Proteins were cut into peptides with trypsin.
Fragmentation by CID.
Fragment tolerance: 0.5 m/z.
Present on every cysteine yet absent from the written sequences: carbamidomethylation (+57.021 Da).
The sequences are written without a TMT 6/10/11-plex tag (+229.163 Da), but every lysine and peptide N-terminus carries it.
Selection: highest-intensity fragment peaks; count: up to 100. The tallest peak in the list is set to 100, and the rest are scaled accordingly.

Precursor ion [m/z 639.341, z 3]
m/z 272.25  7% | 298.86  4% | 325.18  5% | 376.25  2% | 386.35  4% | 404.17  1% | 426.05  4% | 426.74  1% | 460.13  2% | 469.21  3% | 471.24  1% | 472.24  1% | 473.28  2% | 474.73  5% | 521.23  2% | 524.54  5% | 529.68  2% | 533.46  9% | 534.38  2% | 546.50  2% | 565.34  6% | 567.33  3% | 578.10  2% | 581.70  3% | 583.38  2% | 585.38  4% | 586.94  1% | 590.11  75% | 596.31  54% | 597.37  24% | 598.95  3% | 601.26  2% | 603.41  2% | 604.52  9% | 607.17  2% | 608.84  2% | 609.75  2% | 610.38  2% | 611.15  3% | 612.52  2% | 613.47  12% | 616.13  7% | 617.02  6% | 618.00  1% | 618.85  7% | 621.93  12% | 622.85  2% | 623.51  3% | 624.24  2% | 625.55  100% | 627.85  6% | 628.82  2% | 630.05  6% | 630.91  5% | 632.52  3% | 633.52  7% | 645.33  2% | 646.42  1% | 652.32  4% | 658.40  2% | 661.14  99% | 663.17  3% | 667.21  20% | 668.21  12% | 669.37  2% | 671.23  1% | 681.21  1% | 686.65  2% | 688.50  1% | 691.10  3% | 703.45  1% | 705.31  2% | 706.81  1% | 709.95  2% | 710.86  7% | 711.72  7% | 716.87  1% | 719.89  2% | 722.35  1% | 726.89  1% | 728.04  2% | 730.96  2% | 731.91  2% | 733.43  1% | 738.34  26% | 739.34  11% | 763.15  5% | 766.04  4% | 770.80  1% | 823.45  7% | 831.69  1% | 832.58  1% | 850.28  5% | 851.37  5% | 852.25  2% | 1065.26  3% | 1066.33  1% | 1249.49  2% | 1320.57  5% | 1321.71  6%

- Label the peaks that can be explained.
  - y2, 272.25
- y5, 596.31
- y6, 667.21
- y7, 738.34
- b6, 850.28
- b8++, 533.46
- b9++, 590.11
- b10++, 625.55
- b11, 1320.57
- b11++, 661.14
- b13++, 766.04
- a2, 376.25
- y5 13C, 597.37
- y7 13C, 739.34

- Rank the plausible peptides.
  SSPDSFSQLAAPLNPR (99%)

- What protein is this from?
  Ifngr2 protein (Ifngr2, Q63953), residues 21 to 36.